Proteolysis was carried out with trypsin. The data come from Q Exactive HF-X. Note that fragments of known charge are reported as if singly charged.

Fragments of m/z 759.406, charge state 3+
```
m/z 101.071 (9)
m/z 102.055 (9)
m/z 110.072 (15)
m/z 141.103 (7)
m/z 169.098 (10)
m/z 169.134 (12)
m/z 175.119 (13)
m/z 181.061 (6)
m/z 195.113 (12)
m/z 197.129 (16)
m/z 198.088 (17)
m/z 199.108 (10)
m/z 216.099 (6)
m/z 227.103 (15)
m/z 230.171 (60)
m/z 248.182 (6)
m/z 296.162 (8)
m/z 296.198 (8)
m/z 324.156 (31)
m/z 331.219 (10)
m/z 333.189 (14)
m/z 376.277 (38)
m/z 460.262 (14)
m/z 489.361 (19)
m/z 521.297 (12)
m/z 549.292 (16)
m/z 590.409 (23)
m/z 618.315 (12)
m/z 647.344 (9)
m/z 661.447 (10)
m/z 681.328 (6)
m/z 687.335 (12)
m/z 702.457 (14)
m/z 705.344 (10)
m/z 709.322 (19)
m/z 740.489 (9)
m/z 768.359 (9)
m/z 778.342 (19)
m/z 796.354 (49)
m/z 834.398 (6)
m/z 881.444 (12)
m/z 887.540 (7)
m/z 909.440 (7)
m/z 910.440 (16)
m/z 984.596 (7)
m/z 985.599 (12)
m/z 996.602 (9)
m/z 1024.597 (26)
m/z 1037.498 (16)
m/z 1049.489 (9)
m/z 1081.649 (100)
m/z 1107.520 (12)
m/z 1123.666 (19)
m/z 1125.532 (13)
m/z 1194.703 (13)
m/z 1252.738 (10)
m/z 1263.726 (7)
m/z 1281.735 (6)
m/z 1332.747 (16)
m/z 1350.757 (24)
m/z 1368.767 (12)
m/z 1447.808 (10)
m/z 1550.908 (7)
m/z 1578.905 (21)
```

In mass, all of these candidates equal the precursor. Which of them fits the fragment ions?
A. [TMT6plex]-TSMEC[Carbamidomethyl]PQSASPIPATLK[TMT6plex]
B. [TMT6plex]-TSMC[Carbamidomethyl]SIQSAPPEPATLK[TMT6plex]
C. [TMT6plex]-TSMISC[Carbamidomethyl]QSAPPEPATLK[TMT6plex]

The answer is B. Series b and y, matched ions: 6 for A, 13 for B and 11 for C.

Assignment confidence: 99%
Peaks accounted for:
376.277  y(1)
489.361  y(2)
590.409  y(3)
661.447  y(4)
887.540  y(6)
984.596  y(7)
1081.649  y(8)
331.219  b(1)
549.292  b(3)
709.322  b(4)
796.354  b(5)
909.440  b(6)
1037.498  b(7)
740.489  y(5)-H2O
1350.757  y(11)-NH3
778.342  b(5)-H2O
521.297  a(3)
681.328  a(4)
768.359  a(5)
881.444  a(6)
141.103  int AP-CO
169.098  int AP
195.113  int PP
198.088  int QS-H2O
199.108  int PE-CO
216.099  int QS
227.103  int PE
324.156  int PPE
101.071  immonium Q
102.055  immonium E
230.171  intact tag